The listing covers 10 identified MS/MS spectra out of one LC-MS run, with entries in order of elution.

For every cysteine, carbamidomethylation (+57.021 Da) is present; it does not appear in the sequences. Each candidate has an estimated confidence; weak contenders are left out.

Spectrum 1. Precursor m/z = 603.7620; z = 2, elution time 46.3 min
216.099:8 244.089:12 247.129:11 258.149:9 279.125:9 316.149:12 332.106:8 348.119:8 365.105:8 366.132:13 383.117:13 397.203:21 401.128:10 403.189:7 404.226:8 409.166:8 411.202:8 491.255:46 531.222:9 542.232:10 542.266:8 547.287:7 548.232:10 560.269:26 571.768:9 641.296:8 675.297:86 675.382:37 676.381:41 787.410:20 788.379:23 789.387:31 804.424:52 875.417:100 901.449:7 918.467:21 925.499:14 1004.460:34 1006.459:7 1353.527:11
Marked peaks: 397.203: y_3 +SYK, 560.269: y_4 +Y, 675.297: y_5 +D, 788.379: y_6 +L, 875.417: y_7 +S, 1004.460: y_8 +E, 332.106: b_3 +SDE, 542.266: y_4-H2O, 401.128: b_4-H2O, 316.149: internal SLD
Proposed peptide: SDESLDYSYK
Probability: 0.99
Next best: none in contention
Elemental formula: C52H75N11O22
Calculated mass: 1205.5088 Da
Intensity explained: 42%
Observed mass: 1205.509 Da
Order not fixed by the main ion series: S1-D2, S8-K10
Likely co-fragmented peptide: SSLNEALSQTR (2+, m/z 603.31): 404.226: y_3, 491.255: y_4, 804.424: y_7, 918.467: y_8

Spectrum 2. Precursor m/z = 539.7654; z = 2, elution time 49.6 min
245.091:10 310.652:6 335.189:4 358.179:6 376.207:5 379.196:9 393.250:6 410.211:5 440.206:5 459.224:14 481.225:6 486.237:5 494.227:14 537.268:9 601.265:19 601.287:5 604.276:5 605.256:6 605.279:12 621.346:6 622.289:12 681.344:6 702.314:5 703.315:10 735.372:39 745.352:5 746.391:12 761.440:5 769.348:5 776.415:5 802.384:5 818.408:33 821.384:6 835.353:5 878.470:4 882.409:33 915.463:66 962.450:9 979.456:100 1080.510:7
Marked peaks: 379.196: y_3 +TMK, 494.227: y_4 +D, 622.289: y_5 +Q, 735.372: y_6 +L, 882.409: y_7 +M[+15.9949], 979.456: y_8 +P, 604.276: y_5-H2O, 605.256: y_5-NH3, 818.408: y_7-CH4SO, 915.463: y_8-CH4SO, 962.450: y_8-NH3, 481.225: y_8-H2O++, 393.250: b_4-CH4SO, 358.179: internal PM[+15.9949]L, 486.237: internal PM[+15.9949]LQ, 601.265: internal PM[+15.9949]LQD, 702.314: internal PM[+15.9949]LQDT
Proposed peptide: VPM[+15.9949]LQDTMK
Probability: 0.99
Next best: none in contention
Elemental formula: C45H79N11O15S2
Calculated mass: 1077.5199 Da
Intensity explained: 71%
Observed mass: 1077.516 Da
Order not fixed by the main ion series: T7-K9

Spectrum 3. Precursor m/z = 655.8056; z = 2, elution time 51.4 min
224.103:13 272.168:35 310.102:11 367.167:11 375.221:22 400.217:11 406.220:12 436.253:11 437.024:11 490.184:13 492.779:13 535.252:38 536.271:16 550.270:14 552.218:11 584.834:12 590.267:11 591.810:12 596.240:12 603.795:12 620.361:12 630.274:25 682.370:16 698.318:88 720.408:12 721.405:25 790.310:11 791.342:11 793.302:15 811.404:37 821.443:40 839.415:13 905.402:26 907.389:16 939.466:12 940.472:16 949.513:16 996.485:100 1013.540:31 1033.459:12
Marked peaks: 375.221: y_3 +LDK, 535.252: y_4 +C, 698.318: y_5 +Y, 811.404: y_6 +L, 939.466: y_7 +Q, 996.485: y_8 +G, 550.270: internal LYCL
Proposed peptide: ANEGQLYCLDK
Probability: 0.99
Next best: none in contention
Elemental formula: C55H87N15O20S
Calculated mass: 1309.5973 Da
Intensity explained: 37%
Observed mass: 1309.597 Da
Order not fixed by the main ion series: A1-E3, L9-K11

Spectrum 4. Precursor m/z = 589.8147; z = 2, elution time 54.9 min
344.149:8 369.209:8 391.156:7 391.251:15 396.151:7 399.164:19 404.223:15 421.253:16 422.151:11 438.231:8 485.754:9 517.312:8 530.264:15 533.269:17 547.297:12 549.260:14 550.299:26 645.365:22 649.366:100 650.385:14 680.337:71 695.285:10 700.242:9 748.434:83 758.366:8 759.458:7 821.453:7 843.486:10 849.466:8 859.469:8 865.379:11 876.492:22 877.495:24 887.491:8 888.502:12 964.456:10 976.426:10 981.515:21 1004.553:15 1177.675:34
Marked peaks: 421.253: y_3 +FVR, 550.299: y_4 +E, 649.366: y_5 +V, 748.434: y_6 +V, 876.492: y_7 +Q, 1004.553: y_8 +Q, 758.366: b_7, 533.269: y_4-NH3, 859.469: y_7-NH3, 877.495: y_7 M+1
Proposed peptide: SSQQVVEFVR
Probability: 0.99
Next best: none in contention
Elemental formula: C51H83N15O17
Calculated mass: 1177.6091 Da
Intensity explained: 43%
Observed mass: 1177.615 Da
Order not fixed by the main ion series: F8-R10
Likely co-fragmented peptide: YEELQITAGR (2+, m/z 590.30): 404.223: y_4, 517.312: y_5, 645.365: y_6, 887.491: y_8

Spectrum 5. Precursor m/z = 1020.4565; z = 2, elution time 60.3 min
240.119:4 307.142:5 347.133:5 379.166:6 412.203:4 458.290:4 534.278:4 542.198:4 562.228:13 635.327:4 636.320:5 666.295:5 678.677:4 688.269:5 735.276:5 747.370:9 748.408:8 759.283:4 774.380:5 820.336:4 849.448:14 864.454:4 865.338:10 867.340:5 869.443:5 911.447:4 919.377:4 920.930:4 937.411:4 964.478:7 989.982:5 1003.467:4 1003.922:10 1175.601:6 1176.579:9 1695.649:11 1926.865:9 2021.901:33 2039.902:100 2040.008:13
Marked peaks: 307.142: y_2 +CK, 534.278: y_4 +NL, 635.327: y_5 +T, 748.408: y_6 +L, 849.448: y_7 +T, 964.478: y_8 +D, 865.338: b_9, 562.228: b_6-H2O, 2039.902: precursor
Proposed peptide: NSGSSFNGNPNDTLTNLCK
Probability: 0.90
Next best: none in contention
Elemental formula: C82H130N26O33S
Calculated mass: 2038.9014 Da
Intensity explained: 45%
Observed mass: 2038.898 Da
Order not fixed by the main ion series: N1-N9, P10-N11, N16-L17, C18-K19

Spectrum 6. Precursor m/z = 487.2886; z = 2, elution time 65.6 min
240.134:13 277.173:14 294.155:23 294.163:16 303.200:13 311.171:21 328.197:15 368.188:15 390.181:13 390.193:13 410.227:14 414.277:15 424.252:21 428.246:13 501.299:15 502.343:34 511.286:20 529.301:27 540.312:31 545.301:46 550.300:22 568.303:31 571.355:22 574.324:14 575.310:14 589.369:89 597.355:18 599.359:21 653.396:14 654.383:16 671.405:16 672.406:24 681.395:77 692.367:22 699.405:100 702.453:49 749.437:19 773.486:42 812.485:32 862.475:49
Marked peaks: 502.343: y_4, 589.369: y_5 +S, 702.453: y_6 +L, 773.486: y_7 +A, 571.355: y_5-H2O
Proposed peptide: EAALSTLLR
Probability: 0.98
Next best: none in contention
Elemental formula: C42H76N12O14
Calculated mass: 972.5604 Da
Intensity explained: 22%
Observed mass: 972.563 Da
Order not fixed by the main ion series: E1-A2, T6-R9

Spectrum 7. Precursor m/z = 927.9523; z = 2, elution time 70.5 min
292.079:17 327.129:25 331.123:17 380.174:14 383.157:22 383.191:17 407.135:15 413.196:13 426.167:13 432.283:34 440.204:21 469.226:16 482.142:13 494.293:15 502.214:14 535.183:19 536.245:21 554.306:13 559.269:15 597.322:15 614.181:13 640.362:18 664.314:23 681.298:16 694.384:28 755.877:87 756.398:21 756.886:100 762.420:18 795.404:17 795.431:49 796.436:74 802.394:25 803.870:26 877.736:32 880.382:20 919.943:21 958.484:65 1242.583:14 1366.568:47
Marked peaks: 432.283: y_4, 694.384: y_6 +FD, 795.431: y_7 +T, 958.484: y_8 +Y, 755.877: y_13++, 327.129: b_3-H2O, 880.382: b_8-NH3
Proposed peptide: SEQPNNNLYTFDATLK
Probability: 0.90
Next best: none in contention
Elemental formula: C81H123N21O29
Calculated mass: 1853.8796 Da
Intensity explained: 29%
Observed mass: 1853.890 Da
Order not fixed by the main ion series: S1-Q3, P4-L8, F11-D12, A13-K16

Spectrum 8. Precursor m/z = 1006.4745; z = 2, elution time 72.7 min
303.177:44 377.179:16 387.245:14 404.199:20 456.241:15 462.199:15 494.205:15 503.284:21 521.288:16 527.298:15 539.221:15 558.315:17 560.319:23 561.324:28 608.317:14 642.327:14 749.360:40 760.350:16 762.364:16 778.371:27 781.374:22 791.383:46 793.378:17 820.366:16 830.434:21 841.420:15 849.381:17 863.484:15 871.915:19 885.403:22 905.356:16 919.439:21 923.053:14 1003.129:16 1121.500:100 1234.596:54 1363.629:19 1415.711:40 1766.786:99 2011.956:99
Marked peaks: 303.177: y_3 +GAR, 503.284: y_5 +SI, 560.319: y_6 +G, 791.383: y_8 +CA, 919.439: y_9 +Q, 1121.500: y_11 +SD, 1234.596: y_12 +I, 1363.629: y_13 +E, 820.366: y_15++ +FE, 778.371: b_7, 1766.786: b_17, 760.350: b_7-H2O
Proposed peptide: VSVSFEEISDQCAGSIGAR
Probability: 0.99
Next best: none in contention
Elemental formula: C83H134N24O32S
Calculated mass: 2010.9317 Da
Intensity explained: 45%
Observed mass: 2010.934 Da
Order not fixed by the main ion series: V1-S4, F5-E6, S9-D10, C12-A13, S15-I16, A18-R19

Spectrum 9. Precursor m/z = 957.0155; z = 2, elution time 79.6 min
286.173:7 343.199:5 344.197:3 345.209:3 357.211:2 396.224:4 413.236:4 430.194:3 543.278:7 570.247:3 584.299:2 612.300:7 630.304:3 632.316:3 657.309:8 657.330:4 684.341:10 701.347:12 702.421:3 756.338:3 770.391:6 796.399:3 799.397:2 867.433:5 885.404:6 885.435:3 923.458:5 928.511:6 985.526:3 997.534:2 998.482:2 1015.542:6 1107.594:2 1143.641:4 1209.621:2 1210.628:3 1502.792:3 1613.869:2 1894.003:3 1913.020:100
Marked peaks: 702.421: y_7, 928.511: y_9 +PE, 1015.542: y_10 +S, 1143.641: y_11 +K, 1613.869: y_15, 413.236: b_4, 657.309: b_6 +ED, 770.391: b_7 +L, 985.526: b_9 +KS, 997.534: y_10-H2O, 1913.020: precursor
Proposed peptide: DALIEDLKSPEGASNLLK
Probability: 0.90
Next best: none in contention
Elemental formula: C83H141N21O30
Calculated mass: 1912.0153 Da
Intensity explained: 55%
Observed mass: 1912.016 Da
Order not fixed by the main ion series: D1-L3, E5-D6, P10-E11, G12-K18

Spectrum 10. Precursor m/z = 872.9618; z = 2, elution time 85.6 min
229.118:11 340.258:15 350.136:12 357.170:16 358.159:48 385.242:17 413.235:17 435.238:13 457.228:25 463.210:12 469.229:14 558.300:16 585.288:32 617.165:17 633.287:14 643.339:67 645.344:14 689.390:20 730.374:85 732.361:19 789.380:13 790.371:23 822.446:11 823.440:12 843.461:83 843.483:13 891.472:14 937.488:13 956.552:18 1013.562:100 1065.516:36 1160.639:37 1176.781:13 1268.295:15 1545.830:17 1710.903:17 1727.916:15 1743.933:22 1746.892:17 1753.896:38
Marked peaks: 643.339: y_5, 730.374: y_6 +S, 843.461: y_7 +L, 956.552: y_8 +I, 1013.562: y_9 +G, 1160.639: y_10 +F, 823.440: y_14++, 229.118: b_2 +VE, 358.159: b_3 +E, 457.228: b_4 +V, 585.288: b_5 +Q, 732.361: b_6 +F, 789.380: b_7 +G, 413.235: y_7-H2O++, 469.229: internal PEEI
Proposed peptide: VEEVQFGILSPEEIR
Probability: 0.99
Next best: none in contention
Elemental formula: C78H125N19O26
Calculated mass: 1743.9043 Da
Intensity explained: 57%
Observed mass: 1743.909 Da
Order not fixed by the main ion series: P11-R15

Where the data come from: Origin (species): Schizosaccharomyces pombe 927. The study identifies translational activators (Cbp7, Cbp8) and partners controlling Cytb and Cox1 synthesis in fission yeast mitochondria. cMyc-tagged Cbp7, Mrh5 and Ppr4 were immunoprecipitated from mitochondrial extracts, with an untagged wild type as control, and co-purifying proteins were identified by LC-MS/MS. Anti-cMyc immunoprecipitation from mitochondria (Mg2+), short SDS-PAGE migration, Coomassie staining, in-gel trypsin digestion; nanoElute C18 Aurora column 100 min gradient, timsTOF Pro PASEF DDA, m/z 100-1700. The enzyme used for digestion was trypsin. What were the spectra measured on? timsTOF Pro.